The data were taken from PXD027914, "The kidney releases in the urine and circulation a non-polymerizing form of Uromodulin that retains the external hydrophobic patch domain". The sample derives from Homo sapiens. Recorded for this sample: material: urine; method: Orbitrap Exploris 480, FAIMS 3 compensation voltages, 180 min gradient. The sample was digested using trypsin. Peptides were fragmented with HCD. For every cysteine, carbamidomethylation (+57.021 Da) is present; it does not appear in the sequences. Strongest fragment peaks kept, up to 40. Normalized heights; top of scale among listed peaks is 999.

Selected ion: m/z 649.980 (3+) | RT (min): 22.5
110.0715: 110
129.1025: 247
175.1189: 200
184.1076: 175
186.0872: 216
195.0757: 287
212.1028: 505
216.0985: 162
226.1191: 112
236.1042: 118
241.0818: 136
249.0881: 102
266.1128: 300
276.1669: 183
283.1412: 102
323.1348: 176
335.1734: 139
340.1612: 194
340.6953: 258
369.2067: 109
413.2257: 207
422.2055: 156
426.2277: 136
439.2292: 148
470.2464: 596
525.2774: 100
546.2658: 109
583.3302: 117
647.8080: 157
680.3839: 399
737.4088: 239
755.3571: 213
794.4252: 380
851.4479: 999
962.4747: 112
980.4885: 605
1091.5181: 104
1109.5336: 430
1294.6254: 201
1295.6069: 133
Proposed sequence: NPAGVSQGQEEGGGPLGHTR
Posterior probability: 99%
Other contenders: nothing close
Modifications: none
Intensity explained: 87%
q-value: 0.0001
Protein's organism: Homo sapiens
Measured neutral mass: 1946.918 Da
Order not fixed by the main ion series: N1-P2, S6-Q7, G8-Q9
Ion assignments:
  175.1189 y1
  276.1669 y2
  413.2257 y3
  470.2464 y4
  583.3302 y5
  680.3839 y6
  340.6953 y6^2
  737.4088 y7
  369.2067 y7^2
  794.4252 y8
  851.4479 y9
  426.2277 y9^2
  980.4885 y10
  1109.5336 y11
  647.8080 y13^2
  755.3571 y15^2
  212.1028 b2
  283.1412 b3
  340.1612 b4
  439.2292 b5
  962.4747 y10-H2O
  1091.5181 y11-H2O
  546.2658 y11-H2O^2
  195.0757 b2-NH3
  266.1128 b3-NH3
  323.1348 b4-NH3
  422.2055 b5-NH3
  184.1076 a2
  186.0872 int(QG)
  216.0985 int(SQ)
  226.1191 int(PAG)
  110.0715 imm(H)